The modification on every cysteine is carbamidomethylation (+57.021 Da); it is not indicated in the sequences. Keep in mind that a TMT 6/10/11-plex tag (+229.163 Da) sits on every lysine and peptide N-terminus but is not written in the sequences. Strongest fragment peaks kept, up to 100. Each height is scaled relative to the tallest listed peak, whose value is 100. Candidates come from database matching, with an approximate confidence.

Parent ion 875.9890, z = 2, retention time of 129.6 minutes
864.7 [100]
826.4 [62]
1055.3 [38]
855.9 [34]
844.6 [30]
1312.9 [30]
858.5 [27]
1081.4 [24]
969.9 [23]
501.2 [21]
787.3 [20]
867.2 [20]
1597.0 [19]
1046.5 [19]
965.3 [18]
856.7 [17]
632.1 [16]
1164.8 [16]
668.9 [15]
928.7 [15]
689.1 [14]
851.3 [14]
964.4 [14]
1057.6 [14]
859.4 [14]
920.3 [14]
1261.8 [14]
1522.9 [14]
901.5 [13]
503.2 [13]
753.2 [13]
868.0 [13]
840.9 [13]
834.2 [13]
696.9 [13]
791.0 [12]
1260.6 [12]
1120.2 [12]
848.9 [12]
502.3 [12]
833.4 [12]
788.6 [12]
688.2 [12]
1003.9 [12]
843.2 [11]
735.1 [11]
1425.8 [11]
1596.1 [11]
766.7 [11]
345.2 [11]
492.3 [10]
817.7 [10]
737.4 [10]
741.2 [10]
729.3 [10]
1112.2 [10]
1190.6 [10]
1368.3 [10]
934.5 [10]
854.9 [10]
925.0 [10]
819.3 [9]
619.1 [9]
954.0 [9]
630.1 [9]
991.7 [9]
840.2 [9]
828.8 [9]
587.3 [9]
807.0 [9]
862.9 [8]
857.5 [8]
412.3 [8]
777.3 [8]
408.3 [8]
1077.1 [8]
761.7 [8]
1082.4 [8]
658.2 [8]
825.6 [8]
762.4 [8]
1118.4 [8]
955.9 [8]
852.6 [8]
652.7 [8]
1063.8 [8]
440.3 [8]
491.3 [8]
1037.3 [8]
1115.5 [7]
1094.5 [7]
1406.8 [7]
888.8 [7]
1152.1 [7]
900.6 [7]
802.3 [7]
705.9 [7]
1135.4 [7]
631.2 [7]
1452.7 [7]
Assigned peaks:
688.2 y7
851.3 y8 +Y
964.4 y9 +L
440.3 b2 +PL
587.3 b3 +F
658.2 b4 +A
787.3 b5 +E
900.6 b6 +L
1406.8 y13-H2O
412.3 a2
867.2 parent-H2O^2+
Suggested sequence: PLFAELYGSGQLAR (0.85); or none of these (0.15)
Formula: C78[13C]4H128N19[15N]O22; Source protein: F-box domain-containing protein (PAPYR_10428, A0ABQ8U5X7); Position in protein: 1110-1123; Organism: Paratrimastix pyriformis; Residues the ladder does not order: P1-L2, G8-R14

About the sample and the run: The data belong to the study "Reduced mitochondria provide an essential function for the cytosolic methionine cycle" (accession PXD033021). organism=Paratrimastix pyriformis. Experimental condition: material: cells; tmt channels: differential centrifugation subcellular fractions (LOPIT). The enzyme used for digestion was trypsin. Recorded with CID fragmentation (instrument: Orbitrap Fusion). Low-resolution MS/MS; allow 0.5 m/z on fragment masses.